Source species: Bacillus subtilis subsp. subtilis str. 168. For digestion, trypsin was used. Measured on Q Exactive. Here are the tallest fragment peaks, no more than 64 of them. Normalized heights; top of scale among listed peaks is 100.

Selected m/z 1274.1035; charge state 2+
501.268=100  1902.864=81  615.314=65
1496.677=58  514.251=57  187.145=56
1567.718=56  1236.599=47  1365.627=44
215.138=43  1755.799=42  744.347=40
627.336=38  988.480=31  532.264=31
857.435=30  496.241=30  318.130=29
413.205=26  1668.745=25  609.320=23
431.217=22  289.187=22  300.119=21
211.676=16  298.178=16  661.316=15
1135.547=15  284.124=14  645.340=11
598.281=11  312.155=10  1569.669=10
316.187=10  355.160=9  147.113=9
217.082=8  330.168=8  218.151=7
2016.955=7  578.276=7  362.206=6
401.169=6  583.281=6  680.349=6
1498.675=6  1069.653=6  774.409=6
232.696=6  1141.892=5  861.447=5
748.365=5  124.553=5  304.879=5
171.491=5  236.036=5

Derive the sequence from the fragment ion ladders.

For the precursor at m/z 1274.1035 in charge state 2+, the neutral mass is 2546.192 Da.

y ladder as read from the C-terminus, with water plus a proton (19.018) as the base:
y1 147.113: +128.095 = K
y2 218.151: +71.038 = A
y3 289.187: +71.036 = A
y5 501.268: +212.081 = tentatively D + P, order unknown
y6 615.314: +114.046 = N
y7 744.347: +129.033 = E
y8 857.435: +113.088 = L/I
y9 988.480: +131.045 = M
y10 1135.547: +147.067 = F
y11 1236.599: +101.052 = T
y12 1365.627: +129.028 = E
y13 1496.677: +131.050 = M
y14 1567.718: +71.041 = A
y16 1755.799: +188.081 = tentatively G + M, or S + T, order unknown
y17 1902.864: +147.065 = F
The whole peptide (MH+) lies 644.34 above the last y ion, matching a stretch of undetermined residues

b ladder from the N-terminus, baseline proton = 1.007:
b2 215.138: +214.131 = tentatively L/I + T, order unknown
b3 316.187: +101.049 = T
b4 431.217: +115.030 = D
b5 532.264: +101.047 = T
b6 645.340: +113.076 = L/I

Partial sequence: <214.131>TDTLF<188.081>AMETFMLEN<212.081>AAK. Mass does not tell L from I, so L stands for either.

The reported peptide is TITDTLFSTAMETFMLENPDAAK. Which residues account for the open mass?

The gap of 214.131 is TI, calculated 214.132.
The gap of 188.081 is ST, calculated 188.080.
The gap of 212.081 is PD, calculated 212.080.
Peptide mass: 2546.192 Da (calculated).

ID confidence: 99%
Peaks accounted for:
147.113: y1
187.145: a2
215.138: b2
217.082: internal TD
218.151: y2
284.124: internal PDA
289.187: y3
298.178: b3-H2O
300.119: internal TDT-H2O
312.155: internal ITD-H2O
316.187: b3
318.130: internal TDT
330.168: internal ITD
355.160: internal PDAA
362.206: internal TLF
413.205: b4-H2O
431.217: b4
501.268: y5
514.251: b5-H2O
532.264: b5
598.281: y6-NH3
615.314: y6
627.336: b6-H2O
645.340: b6
744.347: y7
774.409: b7-H2O
857.435: y8
861.447: b8-H2O
988.480: y9
1135.547: y10
1236.599: y11
1365.627: y12
1496.677: y13
1567.718: y14
1668.745: y15
1755.799: y16
1902.864: y17